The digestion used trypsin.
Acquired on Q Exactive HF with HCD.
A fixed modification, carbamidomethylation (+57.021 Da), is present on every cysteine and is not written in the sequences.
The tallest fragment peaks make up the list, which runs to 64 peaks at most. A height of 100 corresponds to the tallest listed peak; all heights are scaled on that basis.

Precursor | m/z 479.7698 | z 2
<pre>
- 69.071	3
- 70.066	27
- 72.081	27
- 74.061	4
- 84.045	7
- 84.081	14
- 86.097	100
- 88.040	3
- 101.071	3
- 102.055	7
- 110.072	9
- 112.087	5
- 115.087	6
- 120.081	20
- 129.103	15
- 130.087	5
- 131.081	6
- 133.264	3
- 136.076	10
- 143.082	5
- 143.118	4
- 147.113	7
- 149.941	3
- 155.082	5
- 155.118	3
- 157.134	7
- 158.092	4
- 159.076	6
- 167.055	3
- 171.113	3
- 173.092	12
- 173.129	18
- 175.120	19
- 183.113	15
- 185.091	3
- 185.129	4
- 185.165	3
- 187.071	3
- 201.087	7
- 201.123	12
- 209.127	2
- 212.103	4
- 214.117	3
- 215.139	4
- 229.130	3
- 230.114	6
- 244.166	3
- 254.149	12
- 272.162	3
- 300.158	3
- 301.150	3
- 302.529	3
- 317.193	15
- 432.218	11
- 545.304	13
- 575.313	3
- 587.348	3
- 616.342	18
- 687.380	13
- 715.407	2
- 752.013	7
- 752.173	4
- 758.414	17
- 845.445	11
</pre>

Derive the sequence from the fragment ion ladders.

Charge 2+ and m/z 479.7698 put the neutral mass of the precursor at 957.525 Da.

y ions: C-terminus first, starting mass water plus a proton (19.018):
y1 175.120: +156.102 = R
y3 432.218: +257.098 = a gap consistent with A + W, or C(+57.02) + P, or E + Q
y4 545.304: +113.086 = L/I
y5 616.342: +71.038 = A
y6 687.380: +71.038 = A
y8 845.445: +158.065 = a gap consistent with A + S, or G + T
Final y -> MH+: 113.09 = L/I

b ions: N-terminus first, starting mass one proton (1.007):
b2 185.129: +184.122 = a gap consistent with A + L/I
b3 272.162: +87.033 = S

Across the two ladders, b 185.129 to the complement of y 845.445: 71.03 = A

Combined: LASAAL[257.098 Da]R. These steps give only the mass of each gap. L = Leu or Ile.

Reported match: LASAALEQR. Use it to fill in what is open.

257.098 Da is EQ, whose residues add up to 257.101.
The peptide's calculated mass is 957.524 Da.

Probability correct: 99%
Interpreted peaks: 175.120 [y1] | 432.218 [y3] | 545.304 [y4] | 616.342 [y5] | 687.380 [y6] | 845.445 [y8] | 185.129 [b2] | 272.162 [b3] | 158.092 [y1-NH3] | 300.158 [y5-NH3^2] | 254.149 [b3-H2O] | 157.134 [a2] | 244.166 [a3] | 212.103 [int. ASA-H2O] | 230.114 [int. ASA] | 301.150 [int. ASAA] | 84.045 [Imm-E-H2O] | 86.097 [Imm-L/I] | 101.071 [Imm-Q] | 102.055 [Imm-E] | 112.087 [Imm-R-NH3]